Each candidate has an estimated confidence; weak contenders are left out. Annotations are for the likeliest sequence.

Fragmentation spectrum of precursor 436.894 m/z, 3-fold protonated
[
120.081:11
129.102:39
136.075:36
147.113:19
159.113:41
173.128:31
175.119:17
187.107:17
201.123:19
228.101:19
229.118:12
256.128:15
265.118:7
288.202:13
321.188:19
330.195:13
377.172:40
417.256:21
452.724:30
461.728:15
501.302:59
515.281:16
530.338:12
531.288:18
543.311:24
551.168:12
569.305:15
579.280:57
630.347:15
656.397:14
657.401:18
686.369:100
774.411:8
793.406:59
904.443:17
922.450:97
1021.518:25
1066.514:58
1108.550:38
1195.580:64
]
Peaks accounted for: 129.102 = y1-H2O; 136.075 = immonium Y; 147.113 = y1; 159.113 = int SV-CO; 173.128 = a2; 187.107 = int SV; 201.123 = b2; 229.118 = int VE; 452.724 = y7-H2O++; 461.728 = y7++; 501.302 = y4; 630.347 = y5; 793.406 = y6; 904.443 = y7-H2O; 922.450 = y7; 1021.518 = y8; 1108.550 = y9; 1195.580 = y10
Putative IDs: {"LSSVEYEPKEK": 0.99}
Modifications: none
Theoretical neutral mass: 1307.6609 Da
Intensity explained: 55%
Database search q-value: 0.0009
Protein's organism: Mus musculus
Measured neutral mass: 1307.660 Da
Order not shown by the fragments: P8-E10

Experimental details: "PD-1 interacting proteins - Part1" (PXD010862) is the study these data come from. The sample was sourced from Mus musculus. Digestion was done with trypsin. Measurements were performed with Orbitrap Fusion Lumos as the instrument. Charge deconvolution was applied to those fragments whose charge was readable.